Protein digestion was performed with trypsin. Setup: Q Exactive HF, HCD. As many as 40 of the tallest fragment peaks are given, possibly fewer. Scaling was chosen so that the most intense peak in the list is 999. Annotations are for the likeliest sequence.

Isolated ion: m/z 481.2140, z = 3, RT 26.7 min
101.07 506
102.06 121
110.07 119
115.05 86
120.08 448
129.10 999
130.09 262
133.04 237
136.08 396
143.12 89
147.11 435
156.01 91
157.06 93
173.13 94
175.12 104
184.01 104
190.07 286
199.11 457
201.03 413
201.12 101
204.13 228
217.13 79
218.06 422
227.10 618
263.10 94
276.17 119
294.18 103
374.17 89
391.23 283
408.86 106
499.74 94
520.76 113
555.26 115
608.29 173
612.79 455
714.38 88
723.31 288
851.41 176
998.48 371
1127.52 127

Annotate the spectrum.
mz,ion
147.11,y1 +K
294.18,y2 +F
391.23,y3 +P
608.29,y5 +GC(+57.02)
723.31,y6 +D
851.41,y7 +K
998.48,y8 +F
499.74,y8^2
1127.52,y9 +E
612.79,y10^2 +P
408.86,y10^3
218.06,b2 +GC(+57.02)
129.10,y1-H2O
130.09,y1-NH3
276.17,y2-H2O
555.26,y9-H2O^2
190.07,a2
199.11,int(PE-CO)
227.10,int(PE)
374.17,int(PEF)
102.06,E immonium
120.08,F immonium
133.04,C(cam) immonium

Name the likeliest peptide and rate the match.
{"GC(+57.02)PEFKDGC(+57.02)PFK": "almost certain"}